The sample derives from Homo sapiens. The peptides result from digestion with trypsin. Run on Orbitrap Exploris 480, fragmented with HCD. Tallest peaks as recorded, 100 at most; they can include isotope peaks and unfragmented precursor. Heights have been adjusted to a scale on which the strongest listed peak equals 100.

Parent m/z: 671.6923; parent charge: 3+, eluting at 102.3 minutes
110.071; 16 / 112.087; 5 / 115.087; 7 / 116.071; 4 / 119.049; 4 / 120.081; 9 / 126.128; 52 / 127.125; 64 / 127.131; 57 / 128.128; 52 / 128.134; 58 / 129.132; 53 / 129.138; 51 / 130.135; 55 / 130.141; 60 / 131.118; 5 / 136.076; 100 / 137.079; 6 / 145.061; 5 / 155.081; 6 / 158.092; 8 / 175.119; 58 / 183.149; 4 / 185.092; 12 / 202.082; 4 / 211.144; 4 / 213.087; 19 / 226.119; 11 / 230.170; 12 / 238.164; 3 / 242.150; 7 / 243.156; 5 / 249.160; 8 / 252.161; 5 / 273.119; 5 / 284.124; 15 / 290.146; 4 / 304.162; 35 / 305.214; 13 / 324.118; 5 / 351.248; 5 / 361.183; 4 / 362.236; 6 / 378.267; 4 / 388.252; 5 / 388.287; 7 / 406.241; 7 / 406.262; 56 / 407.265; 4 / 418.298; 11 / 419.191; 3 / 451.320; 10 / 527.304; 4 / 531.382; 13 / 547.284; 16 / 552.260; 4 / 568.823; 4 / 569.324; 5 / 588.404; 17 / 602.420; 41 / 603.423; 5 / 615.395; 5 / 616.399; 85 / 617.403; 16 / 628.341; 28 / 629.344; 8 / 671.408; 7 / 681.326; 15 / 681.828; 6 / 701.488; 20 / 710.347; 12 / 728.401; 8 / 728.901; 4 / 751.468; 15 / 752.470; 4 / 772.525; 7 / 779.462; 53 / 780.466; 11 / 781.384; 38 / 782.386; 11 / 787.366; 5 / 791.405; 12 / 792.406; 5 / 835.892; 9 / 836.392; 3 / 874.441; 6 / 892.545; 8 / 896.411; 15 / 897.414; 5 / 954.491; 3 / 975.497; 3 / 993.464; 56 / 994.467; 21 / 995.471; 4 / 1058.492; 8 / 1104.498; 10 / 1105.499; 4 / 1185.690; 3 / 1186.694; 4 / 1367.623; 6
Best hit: [TMTpro]-TPLYLQPDAYGSLDR
Certainty: 99%
Mods: a TMTpro tag on the N-terminus
Elemental formula: C85[13C]7H142N20[15N]2O28
Calculated mass: 2012.0539 Da
Bonds covered: 11 of 14
Species: Homo sapiens
Assigned peaks: 112.087 is Imm-R-NH3; 126.128 is reporter ion; 127.125 is reporter ion; 127.131 is reporter ion; 128.128 is reporter ion; 128.134 is reporter ion; 129.132 is reporter ion; 129.138 is reporter ion; 130.135 is reporter ion; 130.141 is reporter ion; 136.076 is Imm-Y; 137.079 is Imm-Y isotope; 145.061 is internal GS; 158.092 is y1-NH3; 175.119 is y1; 183.149 is internal PL-CO; 185.092 is internal PD-CO; 211.144 is internal PL; 213.087 is internal PD; 226.119 is internal QP; 242.150 is internal LQ; 273.119 is y2-NH3; 284.124 is internal PDA; 290.146 is y2; 305.214 is intact tag; 378.267 is a1; 406.262 is b1; 407.265 is b1 isotope; 547.284 is y5; 552.260 is y10-H2O++; 588.404 is a3; 616.399 is b3; 617.403 is b3 isotope; 710.347 is y6; 751.468 is a4; 752.470 is a4 isotope; 779.462 is b4; 780.466 is b4 isotope; 781.384 is y7; 782.386 is y7 isotope; 892.545 is b5; 896.411 is y8; 897.414 is y8 isotope; 993.464 is y9; 994.467 is y9 isotope; 995.471 is y9 2nd isotope; 1104.498 is y10-NH3; 1105.499 is y10-NH3 isotope
Likely co-fragmented peptide: [TMTpro]-LLAVAATAPPDAPNREEVFDER/4 at m/z 672.11, with 304.162 is y2; 419.191 is y3; 531.382 is b2; 602.420 is b3; 701.488 is b4; 772.525 is b5